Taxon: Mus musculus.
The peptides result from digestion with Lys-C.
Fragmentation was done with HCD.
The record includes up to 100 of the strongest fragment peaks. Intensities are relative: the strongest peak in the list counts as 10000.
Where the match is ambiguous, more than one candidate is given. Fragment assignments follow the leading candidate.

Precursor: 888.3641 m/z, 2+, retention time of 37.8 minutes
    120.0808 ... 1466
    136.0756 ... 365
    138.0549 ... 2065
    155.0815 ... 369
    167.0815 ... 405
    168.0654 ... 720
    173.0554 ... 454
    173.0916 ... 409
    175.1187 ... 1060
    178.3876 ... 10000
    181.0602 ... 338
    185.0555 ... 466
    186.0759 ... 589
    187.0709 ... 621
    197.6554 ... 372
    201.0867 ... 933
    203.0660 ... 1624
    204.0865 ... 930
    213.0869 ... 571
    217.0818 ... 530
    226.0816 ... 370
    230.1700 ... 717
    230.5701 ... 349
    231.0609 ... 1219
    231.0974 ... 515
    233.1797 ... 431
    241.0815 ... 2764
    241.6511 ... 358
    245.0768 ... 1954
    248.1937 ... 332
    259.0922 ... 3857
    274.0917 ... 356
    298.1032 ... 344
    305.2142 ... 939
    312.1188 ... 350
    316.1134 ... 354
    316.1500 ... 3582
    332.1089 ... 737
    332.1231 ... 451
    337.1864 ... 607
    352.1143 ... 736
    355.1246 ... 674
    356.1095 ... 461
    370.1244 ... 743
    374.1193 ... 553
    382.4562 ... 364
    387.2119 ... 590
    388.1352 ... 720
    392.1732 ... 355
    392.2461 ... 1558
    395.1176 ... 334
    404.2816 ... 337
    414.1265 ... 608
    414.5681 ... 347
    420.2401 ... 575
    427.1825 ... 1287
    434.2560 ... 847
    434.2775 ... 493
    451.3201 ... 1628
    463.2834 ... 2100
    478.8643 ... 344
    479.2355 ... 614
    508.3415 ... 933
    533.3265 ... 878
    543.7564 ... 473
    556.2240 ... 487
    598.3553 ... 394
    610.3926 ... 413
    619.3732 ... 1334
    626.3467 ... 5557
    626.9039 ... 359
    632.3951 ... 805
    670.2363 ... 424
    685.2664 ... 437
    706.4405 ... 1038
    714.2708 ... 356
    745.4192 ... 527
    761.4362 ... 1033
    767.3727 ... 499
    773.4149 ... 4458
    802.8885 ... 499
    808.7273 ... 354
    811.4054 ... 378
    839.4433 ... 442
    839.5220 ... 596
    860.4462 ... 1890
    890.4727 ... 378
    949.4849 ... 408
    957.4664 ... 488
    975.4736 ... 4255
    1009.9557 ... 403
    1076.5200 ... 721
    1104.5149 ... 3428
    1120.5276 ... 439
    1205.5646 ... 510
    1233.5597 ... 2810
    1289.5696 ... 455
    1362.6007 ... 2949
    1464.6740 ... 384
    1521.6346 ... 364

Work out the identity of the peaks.
414.1265 [y3 +LS(ph)D]; 392.2461 [b1 +(tmtpro)-S]; 463.2834 [b2 +A]; 626.3467 [b3 +Y]; 773.4149 [b4 +F]; 860.4462 [b5 +S]; 975.4736 [b6 +D]; 1104.5149 [b7 +E]; 1233.5597 [b8 +E]; 1362.6007 [b9 +E]; 203.0660 [y2-H3PO4]; 316.1500 [y3-H3PO4]; 957.4664 [b6-H2O]; 598.3553 [a3]; 745.4192 [a4]; 1076.5200 [a7]; 1205.5646 [a8]; 332.1089 [internal SDE]; 356.1095 [internal DEE-H2O]; 370.1244 [internal EEE-H2O]; 374.1193 [internal DEE]; 388.1352 [internal EEE]; 120.0808 [immonium F]; 136.0756 [immonium Y]; 305.2142 [cleaved tag]

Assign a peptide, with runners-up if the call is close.
1. (tmtpro)-SAYFSDEEELS(ph)D: 99%

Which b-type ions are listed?
b1, b2, b3, b4, b5, b6, b7, b8 and b9.

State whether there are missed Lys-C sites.
None.

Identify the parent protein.
Zinc finger CCHC-type and RNA-binding motif-containing protein 1 (Zcrb1, Q9CZ96), residues 206 to 217.

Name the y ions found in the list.
y3.